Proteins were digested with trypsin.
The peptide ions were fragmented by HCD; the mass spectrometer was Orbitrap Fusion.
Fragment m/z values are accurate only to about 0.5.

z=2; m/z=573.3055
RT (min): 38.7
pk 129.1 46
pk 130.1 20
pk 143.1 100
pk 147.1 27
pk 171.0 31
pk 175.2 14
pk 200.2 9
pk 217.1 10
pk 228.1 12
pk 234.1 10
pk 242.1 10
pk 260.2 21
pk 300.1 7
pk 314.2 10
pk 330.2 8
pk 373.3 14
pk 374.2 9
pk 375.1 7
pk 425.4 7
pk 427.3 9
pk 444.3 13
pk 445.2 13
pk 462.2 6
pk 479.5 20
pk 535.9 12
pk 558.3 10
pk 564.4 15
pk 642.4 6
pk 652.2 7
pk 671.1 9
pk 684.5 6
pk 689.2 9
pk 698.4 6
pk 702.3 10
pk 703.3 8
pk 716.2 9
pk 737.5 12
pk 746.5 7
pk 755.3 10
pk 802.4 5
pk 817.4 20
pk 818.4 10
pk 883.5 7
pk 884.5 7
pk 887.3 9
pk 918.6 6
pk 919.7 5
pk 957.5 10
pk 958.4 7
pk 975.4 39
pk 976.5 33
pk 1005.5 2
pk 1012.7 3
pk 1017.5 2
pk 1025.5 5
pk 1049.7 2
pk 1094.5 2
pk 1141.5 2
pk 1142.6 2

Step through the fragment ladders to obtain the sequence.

For precursor m/z 573.3055 and charge 2+: neutral mass 1144.596 Da.

y ions in order from the C-terminus, measured from water plus a proton (19.018):
y1 147.1: +128.1 = K/Q
y2 260.2: +113.1 = L/I
y3 373.3: +113.1 = L/I
y4 444.3: +71.0 = A
y6 702.3: +258.0 = perhaps E + E
y7 817.4: +115.1 = D
y8 918.6: +101.2 = T
y9 975.4: +56.8 = G
From the final y ion to the whole peptide (MH+): 170.2 = a mass that would fit A + V, or G + L/I

b ladder (N-terminus first), start = proton (1.007):
b2 171.0: +170.0 = a mass that would fit A + V, or G + L/I
b3 228.1: +57.1 = G

The steps fix [170.0 Da]GTD[258.0 Da]ALL(K/Q), where a mass stands for residues that they leave open. Each L may be isoleucine.

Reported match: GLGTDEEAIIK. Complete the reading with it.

170.0 Da is GL, whose residues add up to 170.106.
258.0 Da is EE, whose residues add up to 258.085.
Total: 1144.598 Da calculated, 1144.596 Da from the precursor.

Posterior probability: 99%
Ions assigned: y1-H2O (129.1), a2 (143.1), y1 (147.1), b2 (171.0), a3 (200.2), b3 (228.1), y2-H2O (242.1), y2 (260.2), y3 (373.3), y4-NH3 (427.3), y4 (444.3), y10-H2O++ (535.9), prec-H2O++ (564.4), y6-H2O (684.5), y6 (702.3), b8-H2O (755.3), y7 (817.4), y7 13C (818.4), y8 (918.6), y9-H2O (957.5), y9 (975.4)